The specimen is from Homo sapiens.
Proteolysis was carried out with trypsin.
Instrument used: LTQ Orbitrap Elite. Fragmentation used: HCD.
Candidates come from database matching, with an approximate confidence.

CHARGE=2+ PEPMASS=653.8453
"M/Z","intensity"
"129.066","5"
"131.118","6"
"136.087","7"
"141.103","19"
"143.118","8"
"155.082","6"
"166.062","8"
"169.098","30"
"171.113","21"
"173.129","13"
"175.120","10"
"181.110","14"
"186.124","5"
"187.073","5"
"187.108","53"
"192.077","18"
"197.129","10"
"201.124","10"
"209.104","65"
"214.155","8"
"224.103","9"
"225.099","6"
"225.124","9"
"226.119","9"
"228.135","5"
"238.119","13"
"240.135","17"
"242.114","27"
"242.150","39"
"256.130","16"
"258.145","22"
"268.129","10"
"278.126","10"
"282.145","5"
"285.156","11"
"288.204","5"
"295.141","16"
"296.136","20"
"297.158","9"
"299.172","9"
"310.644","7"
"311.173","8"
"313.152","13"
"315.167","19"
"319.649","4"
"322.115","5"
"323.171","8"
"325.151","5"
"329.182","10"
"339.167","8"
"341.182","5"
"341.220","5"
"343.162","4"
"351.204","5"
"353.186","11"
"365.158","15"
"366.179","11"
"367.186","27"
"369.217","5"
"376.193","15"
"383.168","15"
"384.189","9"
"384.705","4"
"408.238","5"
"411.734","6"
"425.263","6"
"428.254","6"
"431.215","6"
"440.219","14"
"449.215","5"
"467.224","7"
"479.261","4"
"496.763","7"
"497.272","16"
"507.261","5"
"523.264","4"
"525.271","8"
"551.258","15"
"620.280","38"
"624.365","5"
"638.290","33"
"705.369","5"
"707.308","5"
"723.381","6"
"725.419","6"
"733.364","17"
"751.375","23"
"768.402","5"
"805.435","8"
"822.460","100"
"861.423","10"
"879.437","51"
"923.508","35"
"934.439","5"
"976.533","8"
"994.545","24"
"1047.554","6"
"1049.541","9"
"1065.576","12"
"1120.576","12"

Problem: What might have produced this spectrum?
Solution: SGPAATPTAQHLR
Confidence: 90%

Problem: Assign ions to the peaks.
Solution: 822.460 -> y7 | 923.508 -> y8 | 242.114 -> b3 | 994.545 -> y9 | 240.135 -> int PAA | 295.141 -> b4-H2O | 313.152 -> b4 | 1065.576 -> y10 | 285.156 -> a4 | 366.179 -> b5-H2O | 175.120 -> y1 | 224.103 -> b3-H2O | 226.119 -> int GPA | 297.158 -> int GPAA | 384.189 -> b5 | 805.435 -> y7-NH3 | 976.533 -> y9-H2O | 467.224 -> b6-H2O | 411.734 -> y7^2 | 425.263 -> y3 | 341.182 -> int PAAT | 624.365 -> y5 | 408.238 -> y3-NH3 | 288.204 -> y2

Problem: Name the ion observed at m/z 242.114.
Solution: For m/z 242.114, the assignment is b3: the first 3 residues (SGP), charge 1+.

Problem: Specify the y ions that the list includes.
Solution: y1, y2, y3, y5, y7, y8, y9 and y10.

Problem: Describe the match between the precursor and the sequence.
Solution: With a calculated m/z of 653.8468, the error comes to -2.2 ppm.